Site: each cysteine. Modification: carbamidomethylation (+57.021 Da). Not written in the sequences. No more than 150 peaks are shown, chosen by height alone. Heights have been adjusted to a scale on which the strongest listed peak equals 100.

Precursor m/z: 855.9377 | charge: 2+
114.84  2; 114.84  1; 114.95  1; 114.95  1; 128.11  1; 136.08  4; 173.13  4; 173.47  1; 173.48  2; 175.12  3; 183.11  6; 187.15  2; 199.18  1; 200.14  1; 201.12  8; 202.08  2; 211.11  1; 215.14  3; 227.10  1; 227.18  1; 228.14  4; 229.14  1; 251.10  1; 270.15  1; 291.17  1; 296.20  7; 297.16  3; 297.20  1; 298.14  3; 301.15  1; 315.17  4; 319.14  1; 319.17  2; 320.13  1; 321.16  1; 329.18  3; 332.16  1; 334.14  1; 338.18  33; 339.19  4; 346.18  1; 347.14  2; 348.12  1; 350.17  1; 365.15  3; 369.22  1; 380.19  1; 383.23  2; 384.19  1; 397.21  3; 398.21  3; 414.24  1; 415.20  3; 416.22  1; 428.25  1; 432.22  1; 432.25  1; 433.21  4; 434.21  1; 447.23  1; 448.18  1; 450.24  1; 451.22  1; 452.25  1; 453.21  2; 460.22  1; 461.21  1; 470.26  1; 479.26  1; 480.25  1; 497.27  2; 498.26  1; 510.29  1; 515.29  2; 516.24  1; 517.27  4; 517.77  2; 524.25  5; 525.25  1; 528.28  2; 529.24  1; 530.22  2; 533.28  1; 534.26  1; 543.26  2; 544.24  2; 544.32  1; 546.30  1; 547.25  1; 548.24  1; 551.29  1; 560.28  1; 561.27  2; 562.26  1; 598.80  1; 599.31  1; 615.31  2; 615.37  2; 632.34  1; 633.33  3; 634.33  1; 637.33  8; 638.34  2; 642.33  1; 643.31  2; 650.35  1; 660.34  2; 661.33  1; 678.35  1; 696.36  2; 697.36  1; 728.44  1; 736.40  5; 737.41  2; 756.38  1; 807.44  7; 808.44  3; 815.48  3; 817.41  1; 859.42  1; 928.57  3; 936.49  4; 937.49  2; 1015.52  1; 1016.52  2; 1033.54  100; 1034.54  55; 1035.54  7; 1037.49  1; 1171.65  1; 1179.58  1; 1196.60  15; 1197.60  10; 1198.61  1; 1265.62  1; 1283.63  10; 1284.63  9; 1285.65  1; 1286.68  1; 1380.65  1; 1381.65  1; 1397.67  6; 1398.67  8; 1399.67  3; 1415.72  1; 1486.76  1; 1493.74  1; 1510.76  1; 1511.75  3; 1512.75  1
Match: VTLNSYPEAVIADYR (confidence 99%)
Modifications: none; Theoretical neutral mass: 1709.8625 Da; Error: -0.9 ppm; Intensity explained: 80%; Bonds covered: 13 of 14; Protein: Ferrous iron transport protein B (feoB, Q728N2); Position in protein: 248-262; Neutral mass: 1709.861 Da; Residues the ladder does not order: V1-T2
Explained peaks: 175.12: y1 | 338.18: y2 | 453.21: y3 | 524.25: y4 | 637.33: y5 | 736.40: y6 | 807.44: y7 | 936.49: y8 | 1033.54: y9 | 517.27: y9^2 | 1196.60: y10 | 598.80: y10^2 | 1283.63: y11 | 1397.67: y12 | 1510.76: y13 | 201.12: b2 | 428.25: b4 | 515.29: b5 | 678.35: b6 | 321.16: y2-NH3 | 1015.52: y9-H2O | 1016.52: y9-NH3 | 1179.58: y10-NH3 | 1265.62: y11-H2O | 1380.65: y12-NH3 | 1493.74: y13-NH3 | 183.11: b2-H2O | 296.20: b3-H2O | 497.27: b5-H2O | 498.26: b5-NH3 | 660.34: b6-H2O | 173.13: a2 | 650.35: a6 | 187.15: int TL-CO | 200.14: int LN-CO | 202.08: int NS | 215.14: int TL | 227.10: int PE | 228.14: int LN | 251.10: int SY | 297.16: int LNS-H2O | 298.14: int PEA | 315.17: int LNS | 329.18: int TLN | 347.14: int NSY-H2O | 365.15: int NSY | 397.21: int PEAV | 416.22: int TLNS | 461.21: int YPEA | 510.29: int PEAVI | 136.08: imm. Y | 229.14: int LN iso1 | 297.20: b3-H2O iso1 | 339.19: y2 iso1 | 517.77: y9^2 iso1 | 525.25: y4 iso1 | 599.31: y10^2 iso1 | 638.34: y5 iso1 | 737.41: y6 iso1 | 808.44: y7 iso1 | 937.49: y8 iso1 | 1034.54: y9 iso1 | 1035.54: y9 iso2 | 1197.60: y10 iso1 | 1198.61: y10 iso2 | 1284.63: y11 iso1 | 1285.65: y11 iso2 | 1381.65: y12-NH3 iso1 | 1398.67: y12 iso1 | 1399.67: y12 iso2

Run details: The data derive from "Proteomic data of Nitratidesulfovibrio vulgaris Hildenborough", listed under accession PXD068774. The origin of the sample is Nitratidesulfovibrio vulgaris str. Hildenborough. Cleavage enzyme: trypsin. For these measurements the instrument was Orbitrap Fusion and fragmentation was done by HCD.